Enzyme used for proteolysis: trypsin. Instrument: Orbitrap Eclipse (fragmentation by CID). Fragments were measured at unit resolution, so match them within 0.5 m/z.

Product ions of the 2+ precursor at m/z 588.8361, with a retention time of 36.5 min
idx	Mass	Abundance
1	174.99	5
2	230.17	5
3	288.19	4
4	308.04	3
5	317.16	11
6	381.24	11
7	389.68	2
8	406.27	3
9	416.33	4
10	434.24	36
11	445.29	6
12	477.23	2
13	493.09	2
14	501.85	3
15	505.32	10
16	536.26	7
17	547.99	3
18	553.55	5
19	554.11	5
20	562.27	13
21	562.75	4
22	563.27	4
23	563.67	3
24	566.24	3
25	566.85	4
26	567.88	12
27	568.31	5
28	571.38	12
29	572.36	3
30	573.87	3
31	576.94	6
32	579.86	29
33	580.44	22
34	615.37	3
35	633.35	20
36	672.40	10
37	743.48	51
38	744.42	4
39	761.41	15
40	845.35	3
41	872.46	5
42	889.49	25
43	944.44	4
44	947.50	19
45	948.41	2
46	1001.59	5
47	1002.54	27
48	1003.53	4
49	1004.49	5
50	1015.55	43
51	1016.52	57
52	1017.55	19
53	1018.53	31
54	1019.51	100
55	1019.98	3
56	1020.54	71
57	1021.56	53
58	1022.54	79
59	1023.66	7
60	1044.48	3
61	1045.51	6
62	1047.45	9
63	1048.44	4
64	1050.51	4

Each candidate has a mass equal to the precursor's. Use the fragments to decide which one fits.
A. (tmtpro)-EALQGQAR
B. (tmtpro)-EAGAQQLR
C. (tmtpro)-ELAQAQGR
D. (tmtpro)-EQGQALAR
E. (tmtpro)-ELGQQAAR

B: (tmtpro)-EAGAQQLR.

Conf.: near certain
Labelled peaks: {"174.99": "y1", "288.19": "y2", "416.33": "y3", "672.40": "y6", "743.48": "y7", "434.24": "b1", "505.32": "b2", "562.27": "b3", "633.35": "b4", "761.41": "b5", "889.49": "b6", "1002.54": "b7", "872.46": "b6-NH3", "406.27": "a1", "477.23": "a2", "579.86": "parent-H2O++", "1003.53": "b7 isotope"}